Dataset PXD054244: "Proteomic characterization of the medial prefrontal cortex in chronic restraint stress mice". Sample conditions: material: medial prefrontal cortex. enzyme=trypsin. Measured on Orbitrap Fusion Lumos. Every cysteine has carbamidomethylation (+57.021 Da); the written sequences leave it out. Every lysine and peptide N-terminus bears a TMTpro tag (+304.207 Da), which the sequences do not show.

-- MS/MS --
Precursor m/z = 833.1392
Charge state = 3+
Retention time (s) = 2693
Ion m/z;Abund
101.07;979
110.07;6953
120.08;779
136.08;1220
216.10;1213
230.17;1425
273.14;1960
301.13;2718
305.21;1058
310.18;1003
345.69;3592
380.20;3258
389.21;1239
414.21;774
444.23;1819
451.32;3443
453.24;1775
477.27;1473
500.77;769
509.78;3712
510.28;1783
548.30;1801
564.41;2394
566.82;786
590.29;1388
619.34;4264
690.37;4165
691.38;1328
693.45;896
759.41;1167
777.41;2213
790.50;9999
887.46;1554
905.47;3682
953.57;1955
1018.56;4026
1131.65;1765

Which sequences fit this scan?
GDAAASQLILYHYPELK
Probability: 0.99

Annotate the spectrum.
451.32 → y1
564.41 → y2
693.45 → y3
790.50 → y4
953.57 → y5
477.27 → b2
548.30 → b3
619.34 → b4
690.37 → b5
777.41 → b6
905.47 → b7
1018.56 → b8
1131.65 → b9
887.46 → b7-H2O
216.10 → int. SQ
273.14 → int. YH-CO
301.13 → int. YH
101.07 → immonium Q
110.07 → immonium H
136.08 → immonium Y
305.21 → whole tag

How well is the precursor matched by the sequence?
Calculation gives m/z 833.1364, hence an error of +3.4 ppm.

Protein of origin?
ATP synthase mitochondrial F1 complex assembly factor 1 (Atpaf1, Q811I0), residues 227 to 243.